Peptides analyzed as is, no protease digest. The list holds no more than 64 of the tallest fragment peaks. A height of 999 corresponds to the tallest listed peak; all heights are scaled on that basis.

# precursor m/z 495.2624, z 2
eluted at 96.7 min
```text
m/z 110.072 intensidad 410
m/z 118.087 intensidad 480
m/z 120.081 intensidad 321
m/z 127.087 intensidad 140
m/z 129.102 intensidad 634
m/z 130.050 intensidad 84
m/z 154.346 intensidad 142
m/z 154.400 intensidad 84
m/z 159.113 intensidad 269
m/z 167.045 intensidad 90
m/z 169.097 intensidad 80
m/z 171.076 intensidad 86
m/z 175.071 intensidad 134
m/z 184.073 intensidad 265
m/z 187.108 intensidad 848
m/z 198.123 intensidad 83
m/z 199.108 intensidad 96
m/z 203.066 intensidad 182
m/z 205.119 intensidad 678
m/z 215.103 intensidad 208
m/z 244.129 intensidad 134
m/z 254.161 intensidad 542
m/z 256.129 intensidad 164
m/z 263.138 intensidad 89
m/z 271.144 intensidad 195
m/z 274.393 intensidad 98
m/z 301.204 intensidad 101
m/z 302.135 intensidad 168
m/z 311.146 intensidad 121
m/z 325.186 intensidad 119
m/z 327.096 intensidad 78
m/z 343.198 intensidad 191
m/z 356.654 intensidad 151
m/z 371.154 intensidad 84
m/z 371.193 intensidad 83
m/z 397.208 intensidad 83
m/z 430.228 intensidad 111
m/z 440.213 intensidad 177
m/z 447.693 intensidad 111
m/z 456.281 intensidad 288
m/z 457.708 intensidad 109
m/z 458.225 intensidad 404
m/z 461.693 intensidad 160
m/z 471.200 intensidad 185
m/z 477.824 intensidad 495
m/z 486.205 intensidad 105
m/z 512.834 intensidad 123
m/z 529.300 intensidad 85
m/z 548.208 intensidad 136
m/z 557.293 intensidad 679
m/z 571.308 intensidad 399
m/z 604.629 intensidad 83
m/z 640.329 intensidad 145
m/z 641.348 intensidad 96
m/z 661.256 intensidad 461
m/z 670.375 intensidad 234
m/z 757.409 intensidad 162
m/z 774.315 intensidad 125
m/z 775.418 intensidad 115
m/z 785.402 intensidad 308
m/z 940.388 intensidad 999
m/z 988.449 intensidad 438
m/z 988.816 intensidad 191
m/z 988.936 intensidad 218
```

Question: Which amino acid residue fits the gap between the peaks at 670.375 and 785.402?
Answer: The peaks are 115.027 apart, matching aspartate (D) with residue mass 115.027.

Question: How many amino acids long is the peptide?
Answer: 9 residues.

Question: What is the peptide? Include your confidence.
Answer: DVKDVLDSV
Confidence: confident
Other candidates: none

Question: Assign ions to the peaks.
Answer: a2 = 187.108, b5 = 557.293, y2 = 205.119, y1 = 118.087, b4 = 458.225, b7 = 785.402, internal KDVL = 456.281, b6 = 670.375, b2 = 215.103, b3 = 343.198, b4-H2O = 440.213, y3-H2O = 302.135, y7-H2O = 757.409, b3-H2O = 325.186, y7 = 775.418, a4 = 430.228, a5 = 529.300

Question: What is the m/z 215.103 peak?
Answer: The peak at m/z 215.103 is b2: the first 2 residues (DV), charge 1+.

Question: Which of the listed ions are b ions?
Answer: b2, b3, b4, b5, b6 and b7.

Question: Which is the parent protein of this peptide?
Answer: Dermcidin (DCD, P81605), residues 101 to 109.

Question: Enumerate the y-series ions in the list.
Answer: y1, y2 and y7.